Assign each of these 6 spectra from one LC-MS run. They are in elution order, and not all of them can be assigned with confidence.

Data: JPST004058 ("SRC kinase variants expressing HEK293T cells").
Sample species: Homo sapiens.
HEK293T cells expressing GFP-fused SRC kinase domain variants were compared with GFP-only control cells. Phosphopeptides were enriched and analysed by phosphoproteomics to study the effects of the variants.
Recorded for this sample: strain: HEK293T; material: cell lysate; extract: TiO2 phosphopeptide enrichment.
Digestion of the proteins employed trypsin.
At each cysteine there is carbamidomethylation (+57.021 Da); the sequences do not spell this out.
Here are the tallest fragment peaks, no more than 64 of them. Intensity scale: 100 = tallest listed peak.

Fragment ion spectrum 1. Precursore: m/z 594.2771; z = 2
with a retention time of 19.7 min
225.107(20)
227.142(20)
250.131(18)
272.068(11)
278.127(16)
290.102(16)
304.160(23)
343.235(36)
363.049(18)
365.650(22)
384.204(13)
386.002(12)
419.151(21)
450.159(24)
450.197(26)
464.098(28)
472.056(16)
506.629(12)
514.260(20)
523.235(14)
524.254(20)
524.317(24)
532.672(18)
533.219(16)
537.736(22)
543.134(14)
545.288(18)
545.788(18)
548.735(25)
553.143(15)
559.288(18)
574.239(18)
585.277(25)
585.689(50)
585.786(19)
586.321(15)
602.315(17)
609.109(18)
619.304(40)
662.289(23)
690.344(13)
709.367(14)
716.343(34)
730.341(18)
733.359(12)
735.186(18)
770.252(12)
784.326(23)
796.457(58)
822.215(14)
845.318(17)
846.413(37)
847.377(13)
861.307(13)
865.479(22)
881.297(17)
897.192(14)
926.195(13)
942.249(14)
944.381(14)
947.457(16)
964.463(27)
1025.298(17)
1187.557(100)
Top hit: SHS[+79.9663]PIQDVPK
Match probability: 70%
Competing matches: S[+79.9663]HSPIQDVPK (confidence 30%)
Localization is not certain.
Protein match: E3 ubiquitin-protein ligase TRAIP (TRAIP, Q9BWF2)
Peak assignments, taking the likeliest candidate:
225.107(20) [?]
227.142(20) [y2-NH3]
250.131(18) [?]
272.068(11) [?]
278.127(16) [?]
290.102(16) [?]
304.160(23) [?]
343.235(36) [y3]
363.049(18) [?]
365.650(22) [b6^2]
384.204(13) [?]
386.002(12) [?]
419.151(21) [?]
450.159(24) [?]
450.197(26) [?]
464.098(28) [?]
472.056(16) [?]
506.629(12) [?]
514.260(20) [?]
523.235(14) [?]
524.254(20) [?]
524.317(24) [?]
532.672(18) [?]
533.219(16) [?]
537.736(22) [?]
543.134(14) [?]
545.288(18) [p-H3PO4^2]
545.788(18) [p-H3PO4^2 13C]
548.735(25) [?]
553.143(15) [?]
559.288(18) [?]
574.239(18) [?]
585.277(25) [p-H2O^2]
585.689(50) [?]
585.786(19) [?]
586.321(15) [y5]
602.315(17) [?]
609.109(18) [?]
619.304(40) [?]
662.289(23) [?]
690.344(13) [?]
709.367(14) [?]
716.343(34) [?]
730.341(18) [?]
733.359(12) [?]
735.186(18) [?]
770.252(12) [?]
784.326(23) [?]
796.457(58) [y7]
822.215(14) [?]
845.318(17) [b7]
846.413(37) [b8-H3PO4]
847.377(13) [?]
861.307(13) [?]
865.479(22) [y8-H3PO4]
881.297(17) [?]
897.192(14) [?]
926.195(13) [?]
942.249(14) [?]
944.381(14) [b8]
947.457(16) [?]
964.463(27) [?]
1025.298(17) [?]
1187.557(100) [?]

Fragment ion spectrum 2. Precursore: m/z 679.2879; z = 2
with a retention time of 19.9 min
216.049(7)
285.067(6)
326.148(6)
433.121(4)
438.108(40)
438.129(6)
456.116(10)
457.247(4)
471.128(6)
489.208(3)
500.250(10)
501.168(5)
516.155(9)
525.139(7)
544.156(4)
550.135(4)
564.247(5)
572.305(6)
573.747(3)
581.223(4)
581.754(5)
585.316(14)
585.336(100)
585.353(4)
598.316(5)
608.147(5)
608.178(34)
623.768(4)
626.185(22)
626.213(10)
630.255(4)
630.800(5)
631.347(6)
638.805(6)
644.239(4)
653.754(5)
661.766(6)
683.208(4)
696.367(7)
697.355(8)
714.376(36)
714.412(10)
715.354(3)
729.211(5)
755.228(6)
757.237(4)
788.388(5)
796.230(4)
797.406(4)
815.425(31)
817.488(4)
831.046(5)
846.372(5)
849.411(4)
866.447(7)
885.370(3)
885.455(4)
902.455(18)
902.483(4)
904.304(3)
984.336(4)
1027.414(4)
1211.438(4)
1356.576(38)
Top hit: [-17.0265]-QTY[+79.9663]STEPNNLK
Match probability: 99%
Mods: cyclisation to pyroglutamate on the N-terminus and phosphorylation on Y3
Molecular formula: C55H85N14O24P
Monoisotopic mass: 1356.5599 Da
Intensity explained: 48%
Cleavages seen: 6 of 10
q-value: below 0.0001
Protein match: Large ribosomal subunit protein eL28 (RPL28, P46779)
Peak assignments:
216.049(7) [?]
285.067(6) [?]
326.148(6) [?]
433.121(4) [?]
438.108(40) [b3-H2O]
438.129(6) [?]
456.116(10) [b3]
457.247(4) [?]
471.128(6) [?]
489.208(3) [?]
500.250(10) [?]
501.168(5) [?]
516.155(9) [?]
525.139(7) [b4-H2O]
544.156(4) [?]
550.135(4) [?]
564.247(5) [y9-H2O^2]
572.305(6) [?]
573.747(3) [?]
581.223(4) [?]
581.754(5) [?]
585.316(14) [?]
585.336(100) [y5]
585.353(4) [?]
598.316(5) [?]
608.147(5) [?]
608.178(34) [?]
623.768(4) [y10^2]
626.185(22) [b5-H2O]
626.213(10) [?]
630.255(4) [?]
630.800(5) [?]
631.347(6) [?]
638.805(6) [?]
644.239(4) [?]
653.754(5) [?]
661.766(6) [?]
683.208(4) [?]
696.367(7) [y6-H2O]
697.355(8) [y6-NH3]
714.376(36) [y6]
714.412(10) [?]
715.354(3) [?]
729.211(5) [?]
755.228(6) [b6-H2O]
757.237(4) [?]
788.388(5) [?]
796.230(4) [?]
797.406(4) [y7-H2O]
815.425(31) [y7]
817.488(4) [?]
831.046(5) [?]
846.372(5) [?]
849.411(4) [?]
866.447(7) [?]
885.370(3) [?]
885.455(4) [?]
902.455(18) [y8]
902.483(4) [?]
904.304(3) [?]
984.336(4) [b8]
1027.414(4) [?]
1211.438(4) [?]
1356.576(38) [?]

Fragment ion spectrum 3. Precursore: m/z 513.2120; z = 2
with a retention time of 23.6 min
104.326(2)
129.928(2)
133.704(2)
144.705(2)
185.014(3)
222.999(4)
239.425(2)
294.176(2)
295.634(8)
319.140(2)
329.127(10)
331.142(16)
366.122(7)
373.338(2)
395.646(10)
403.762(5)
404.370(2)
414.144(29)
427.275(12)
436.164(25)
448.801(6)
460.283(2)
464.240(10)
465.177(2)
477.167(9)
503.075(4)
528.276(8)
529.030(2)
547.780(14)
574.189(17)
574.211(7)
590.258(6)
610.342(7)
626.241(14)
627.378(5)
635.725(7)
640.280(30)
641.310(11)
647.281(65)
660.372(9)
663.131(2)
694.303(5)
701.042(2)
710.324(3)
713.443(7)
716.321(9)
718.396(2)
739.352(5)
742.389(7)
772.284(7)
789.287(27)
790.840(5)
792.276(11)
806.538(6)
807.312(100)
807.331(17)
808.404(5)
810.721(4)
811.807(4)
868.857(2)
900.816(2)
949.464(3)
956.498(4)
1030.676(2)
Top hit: AFCGIY[+79.9663]SK
Match probability: 99%
Mods: phosphorylation on Y6
Molecular formula: C43H65N10O15PS
Monoisotopic mass: 1024.4089 Da
Intensity explained: 49%
Cleavages seen: 5 of 7
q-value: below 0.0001
Protein match: DDB1- and CUL4-associated factor 11 (DCAF11, Q8TEB1)
Peak assignments:
104.326(2) [?]
129.928(2) [?]
133.704(2) [?]
144.705(2) [?]
185.014(3) [?]
222.999(4) [?]
239.425(2) [?]
294.176(2) [?]
295.634(8) [y4^2]
319.140(2) [?]
329.127(10) [?]
331.142(16) [int. CGI]
366.122(7) [?]
373.338(2) [?]
395.646(10) [y6-NH3^2]
403.762(5) [?]
404.370(2) [?]
414.144(29) [int. GIY[+79.9663]]
427.275(12) [?]
436.164(25) [b4]
448.801(6) [?]
460.283(2) [?]
464.240(10) [?]
465.177(2) [?]
477.167(9) [y3]
503.075(4) [?]
528.276(8) [?]
529.030(2) [?]
547.780(14) [?]
574.189(17) [?]
574.211(7) [?]
590.258(6) [y4]
610.342(7) [?]
626.241(14) [?]
627.378(5) [?]
635.725(7) [?]
640.280(30) [?]
641.310(11) [?]
647.281(65) [y5]
660.372(9) [?]
663.131(2) [?]
694.303(5) [?]
701.042(2) [?]
710.324(3) [?]
713.443(7) [?]
716.321(9) [?]
718.396(2) [?]
739.352(5) [?]
742.389(7) [?]
772.284(7) [?]
789.287(27) [y6-H2O]
790.840(5) [?]
792.276(11) [b6]
806.538(6) [?]
807.312(100) [y6]
807.331(17) [?]
808.404(5) [?]
810.721(4) [?]
811.807(4) [?]
868.857(2) [?]
900.816(2) [?]
949.464(3) [?]
956.498(4) [?]
1030.676(2) [?]

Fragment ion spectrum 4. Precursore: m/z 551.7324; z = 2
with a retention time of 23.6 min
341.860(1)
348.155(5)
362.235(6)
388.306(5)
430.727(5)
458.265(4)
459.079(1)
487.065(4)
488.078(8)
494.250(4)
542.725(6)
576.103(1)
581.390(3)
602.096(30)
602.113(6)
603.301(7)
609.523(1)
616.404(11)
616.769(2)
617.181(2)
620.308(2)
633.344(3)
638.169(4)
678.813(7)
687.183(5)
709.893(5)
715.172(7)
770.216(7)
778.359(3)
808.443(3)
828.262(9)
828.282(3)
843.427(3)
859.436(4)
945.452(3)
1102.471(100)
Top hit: Y[+79.9663]Y[+79.9663]DIIKK
Match probability: 60%
Competing matches: Y[+79.9663]Y[+79.9663]DILKK (confidence 35%)
Leucine and isoleucine cannot be told apart here.
Peak assignments, taking the likeliest candidate:
341.860(1) [?]
348.155(5) [?]
362.235(6) [?]
388.306(5) [?]
430.727(5) [?]
458.265(4) [?]
459.079(1) [a2]
487.065(4) [b2]
488.078(8) [?]
494.250(4) [?]
542.725(6) [p-H2O^2]
576.103(1) [?]
581.390(3) [?]
602.096(30) [b3]
602.113(6) [?]
603.301(7) [?]
609.523(1) [?]
616.404(11) [y5]
616.769(2) [?]
617.181(2) [?]
620.308(2) [?]
633.344(3) [?]
638.169(4) [?]
678.813(7) [?]
687.183(5) [a4]
709.893(5) [?]
715.172(7) [b4]
770.216(7) [?]
778.359(3) [?]
808.443(3) [?]
828.262(9) [b5]
828.282(3) [?]
843.427(3) [?]
859.436(4) [y6]
945.452(3) [?]
1102.471(100) [?]

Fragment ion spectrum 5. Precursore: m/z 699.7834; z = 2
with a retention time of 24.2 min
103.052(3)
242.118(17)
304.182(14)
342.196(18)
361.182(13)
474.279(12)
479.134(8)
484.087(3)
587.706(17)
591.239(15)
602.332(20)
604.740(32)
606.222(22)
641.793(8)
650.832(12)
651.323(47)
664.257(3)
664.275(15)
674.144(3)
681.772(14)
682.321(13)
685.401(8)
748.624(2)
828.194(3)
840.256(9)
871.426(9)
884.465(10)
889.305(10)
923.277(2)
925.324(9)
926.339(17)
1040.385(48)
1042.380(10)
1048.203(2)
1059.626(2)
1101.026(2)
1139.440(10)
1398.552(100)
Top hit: ATSVDY[+79.9663]SSFADR
Match probability: 90%
Mods: phosphorylation on Y6
Molecular formula: C56H84N15O25P
Monoisotopic mass: 1397.5500 Da
Intensity explained: 42%
Cleavages seen: 5 of 11
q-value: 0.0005
Protein match: Isoform 2 of C2 domain-containing protein 5 (C2CD5, Q86YS7-2)
Peak assignments:
103.052(3) [?]
242.118(17) [b3-H2O]
304.182(14) [?]
342.196(18) [?]
361.182(13) [y3]
474.279(12) [?]
479.134(8) [?]
484.087(3) [?]
587.706(17) [?]
591.239(15) [?]
602.332(20) [?]
604.740(32) [y10-H2O^2]
606.222(22) [?]
641.793(8) [?]
650.832(12) [?]
651.323(47) [?]
664.257(3) [y11^2]
664.275(15) [?]
674.144(3) [?]
681.772(14) [?]
682.321(13) [y6]
685.401(8) [?]
748.624(2) [?]
828.194(3) [?]
840.256(9) [?]
871.426(9) [?]
884.465(10) [?]
889.305(10) [?]
923.277(2) [?]
925.324(9) [?]
926.339(17) [?]
1040.385(48) [y8]
1042.380(10) [?]
1048.203(2) [?]
1059.626(2) [?]
1101.026(2) [?]
1139.440(10) [y9]
1398.552(100) [p]

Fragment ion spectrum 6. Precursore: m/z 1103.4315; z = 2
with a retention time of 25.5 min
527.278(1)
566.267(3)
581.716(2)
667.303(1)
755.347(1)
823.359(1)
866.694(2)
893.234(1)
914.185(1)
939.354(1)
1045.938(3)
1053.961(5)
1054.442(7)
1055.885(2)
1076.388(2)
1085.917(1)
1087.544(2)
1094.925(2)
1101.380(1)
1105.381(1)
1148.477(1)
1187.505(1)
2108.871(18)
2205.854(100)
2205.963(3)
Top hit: HNSNITSS[+79.9663]PLS[+79.9663]GDENNMTK
Match probability: 20%
Competing matches: HNSNITSS[+79.9663]PLSGDENNMT[+79.9663]K (confidence 15%); HNSNITS[+79.9663]SPLS[+79.9663]GDENNMTK (confidence 5%); HNSNITS[+79.9663]SPLSGDENNMT[+79.9663]K (confidence 5%); other (confidence 55%)
Localization is not certain.
Peak assignments, taking the likeliest candidate:
527.278(1) [?]
566.267(3) [b5]
581.716(2) [?]
667.303(1) [b6]
755.347(1) [?]
823.359(1) [b8-H3PO4]
866.694(2) [?]
893.234(1) [?]
914.185(1) [?]
939.354(1) [?]
1045.938(3) [?]
1053.961(5) [?]
1054.442(7) [p-H3PO4^2]
1055.885(2) [?]
1076.388(2) [?]
1085.917(1) [?]
1087.544(2) [?]
1094.925(2) [p-NH3^2]
1101.380(1) [?]
1105.381(1) [?]
1148.477(1) [?]
1187.505(1) [?]
2108.871(18) [?]
2205.854(100) [p]
2205.963(3) [?]